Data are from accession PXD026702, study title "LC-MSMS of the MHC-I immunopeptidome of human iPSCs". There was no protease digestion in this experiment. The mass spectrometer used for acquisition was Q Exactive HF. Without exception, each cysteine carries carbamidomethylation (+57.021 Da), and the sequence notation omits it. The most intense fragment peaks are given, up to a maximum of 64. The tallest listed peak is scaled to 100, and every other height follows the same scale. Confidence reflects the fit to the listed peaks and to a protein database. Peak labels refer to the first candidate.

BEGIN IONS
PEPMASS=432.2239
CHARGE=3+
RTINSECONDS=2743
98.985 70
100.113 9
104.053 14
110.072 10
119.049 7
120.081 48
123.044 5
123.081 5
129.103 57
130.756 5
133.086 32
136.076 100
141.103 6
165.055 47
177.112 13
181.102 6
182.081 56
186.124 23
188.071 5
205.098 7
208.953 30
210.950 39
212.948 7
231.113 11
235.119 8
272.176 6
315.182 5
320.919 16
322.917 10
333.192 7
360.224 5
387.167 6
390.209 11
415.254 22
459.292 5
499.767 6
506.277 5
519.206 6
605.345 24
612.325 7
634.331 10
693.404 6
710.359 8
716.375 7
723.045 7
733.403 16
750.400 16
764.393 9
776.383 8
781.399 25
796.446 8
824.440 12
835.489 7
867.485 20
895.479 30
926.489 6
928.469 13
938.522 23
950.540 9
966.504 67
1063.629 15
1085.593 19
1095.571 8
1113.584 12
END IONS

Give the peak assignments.
182.081 -> y1 +Y | 186.124 -> b2 +GK | 333.192 -> b3 +F | 824.440 -> b7 | 895.479 -> b8 +A | 1113.584 -> b10 +AF | 315.182 -> b3-H2O | 1095.571 -> b10-H2O | 796.446 -> a7 | 867.485 -> a8 | 1085.593 -> a10 | 110.072 -> Imm-H | 120.081 -> Imm-F | 136.076 -> Imm-Y

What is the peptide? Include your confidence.
* GKFKEPHAAFY, 0.99